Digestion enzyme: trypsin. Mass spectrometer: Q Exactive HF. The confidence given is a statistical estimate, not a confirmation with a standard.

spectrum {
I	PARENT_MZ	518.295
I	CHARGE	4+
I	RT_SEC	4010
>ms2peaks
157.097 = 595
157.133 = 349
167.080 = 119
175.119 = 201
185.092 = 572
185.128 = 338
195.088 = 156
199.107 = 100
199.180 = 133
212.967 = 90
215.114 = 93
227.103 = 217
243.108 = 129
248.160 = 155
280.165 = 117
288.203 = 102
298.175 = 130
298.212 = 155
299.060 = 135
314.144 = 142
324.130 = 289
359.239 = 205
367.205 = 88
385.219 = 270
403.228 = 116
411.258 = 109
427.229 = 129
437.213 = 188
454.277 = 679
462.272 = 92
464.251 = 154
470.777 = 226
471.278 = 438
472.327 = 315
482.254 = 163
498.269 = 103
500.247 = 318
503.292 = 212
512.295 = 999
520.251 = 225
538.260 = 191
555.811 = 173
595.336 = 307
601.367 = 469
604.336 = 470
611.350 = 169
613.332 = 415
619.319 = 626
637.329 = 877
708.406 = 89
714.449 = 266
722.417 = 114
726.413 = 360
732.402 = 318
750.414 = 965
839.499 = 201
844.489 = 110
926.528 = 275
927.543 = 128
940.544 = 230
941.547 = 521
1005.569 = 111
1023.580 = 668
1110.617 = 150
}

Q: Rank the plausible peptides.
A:
1. GHEITVLIPSPSLLIDHTK - very high, 99%

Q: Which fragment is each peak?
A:
mz,ion
157.097,PS-CO internal
167.080,PS-H2O internal
185.092,PS internal
195.088,b(2)
248.160,y(2)
280.165,IPS-H2O internal
298.175,IPS internal
324.130,b(3)
367.205,y(3)-H2O
385.219,y(3)
403.228,y(11) 3+
411.258,LIPS internal
437.213,b(4)
500.247,y(4)
503.292,y(9)-H2O 2+
512.295,y(9) 2+
520.251,b(5)-H2O
538.260,b(5)
555.811,y(10) 2+
595.336,y(11)-H2O 2+
604.336,y(11) 2+
613.332,y(5)
619.319,b(6)-H2O
637.329,b(6)
708.406,y(6)-H2O
722.417,a(7)
726.413,y(6)
732.402,b(7)-H2O
750.414,b(7)
839.499,y(7)
926.528,y(8)
1005.569,y(9)-H2O
1023.580,y(9)
1110.617,y(10)
Probably co-isolated: ALIAGGGAPEIELALR, 3+, precursor 517.63. Ions: y(1) 175.119, b(2) 185.128, y(2) 288.203, b(3) 298.212, y(3) 359.239, y(4) 472.327, y(5) 601.367, b(8) 611.350, y(6) 714.449, y(8) 940.544